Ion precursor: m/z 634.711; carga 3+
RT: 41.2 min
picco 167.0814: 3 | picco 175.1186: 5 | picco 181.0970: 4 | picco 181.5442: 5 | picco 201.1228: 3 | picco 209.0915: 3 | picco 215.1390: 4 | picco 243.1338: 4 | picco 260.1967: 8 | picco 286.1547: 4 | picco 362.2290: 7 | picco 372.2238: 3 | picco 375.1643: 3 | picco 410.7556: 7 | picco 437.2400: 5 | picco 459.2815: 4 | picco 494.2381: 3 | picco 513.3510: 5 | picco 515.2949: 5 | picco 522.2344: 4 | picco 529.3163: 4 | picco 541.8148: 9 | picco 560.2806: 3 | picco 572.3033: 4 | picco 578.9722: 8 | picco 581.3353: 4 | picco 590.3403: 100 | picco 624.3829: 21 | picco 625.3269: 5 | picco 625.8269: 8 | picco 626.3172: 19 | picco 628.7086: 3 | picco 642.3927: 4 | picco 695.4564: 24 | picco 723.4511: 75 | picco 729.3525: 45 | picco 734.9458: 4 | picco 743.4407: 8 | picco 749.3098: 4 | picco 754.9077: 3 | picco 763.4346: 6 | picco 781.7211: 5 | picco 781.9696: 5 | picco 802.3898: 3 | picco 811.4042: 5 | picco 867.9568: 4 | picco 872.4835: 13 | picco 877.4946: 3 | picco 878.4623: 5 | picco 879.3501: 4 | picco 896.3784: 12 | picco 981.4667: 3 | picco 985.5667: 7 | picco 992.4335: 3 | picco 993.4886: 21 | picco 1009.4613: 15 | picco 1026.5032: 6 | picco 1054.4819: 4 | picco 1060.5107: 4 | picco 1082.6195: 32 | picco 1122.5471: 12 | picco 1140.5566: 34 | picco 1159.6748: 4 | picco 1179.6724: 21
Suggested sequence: LRPGSLVPPLETEKLPR (confident)
Elemental formula: C86H148N24O24
Calculated monoisotopic mass: 1901.1098 Da
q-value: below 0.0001
Protein: Helicase SRCAP (SRCAP, Q6ZRS2)
Taxon: Homo sapiens
Order not shown by the fragments: L1-L6, K14-P16
Peaks accounted for:
y1: 175.1186
internal SL: 201.1228
internal LE-CO: 215.1390
internal LE: 243.1338
b7 2+: 362.2290
y6 2+: 372.2238
b8 2+: 410.7556
internal PPLE: 437.2400
b9 2+: 459.2815
y4: 513.3510
y9 2+: 541.8148
y10-H2O 2+: 581.3353
y10 2+: 590.3403
b6: 624.3829
parent-H2O 3+: 628.7086
y5: 642.3927
a7: 695.4564
b7: 723.4511
y6: 743.4407
y7: 872.4835
y8: 985.5667
y9: 1082.6195
b11: 1159.6748
y10: 1179.6724
Another precursor seems to contribute: KFDDENFILK, charge 2, m/z 634.83; its peaks: y2 260.1967, b6 749.3098, y6 763.4346, y7 878.4623, b7 896.3784, y8 993.4886, b8 1009.4613, b9 1122.5471, y9 1140.5566

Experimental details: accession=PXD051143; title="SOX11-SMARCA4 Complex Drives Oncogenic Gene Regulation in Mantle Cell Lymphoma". This one is from Homo sapiens. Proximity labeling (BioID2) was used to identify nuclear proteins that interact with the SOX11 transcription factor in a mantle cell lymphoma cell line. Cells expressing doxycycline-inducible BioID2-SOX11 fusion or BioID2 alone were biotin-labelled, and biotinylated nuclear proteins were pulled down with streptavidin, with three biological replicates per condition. Sample details: strain: JVM2; material: nuclear protein extract; genotype: BioID2-SOX11 fusion; treatment: doxycycline 0.1 ug/mL and biotin 50 uM; time: 24 h; extract: streptavidin pull-down of biotinylated proteins. Proteolysis: trypsin. Spectra from Orbitrap Fusion Lumos, fragmentation method HCD.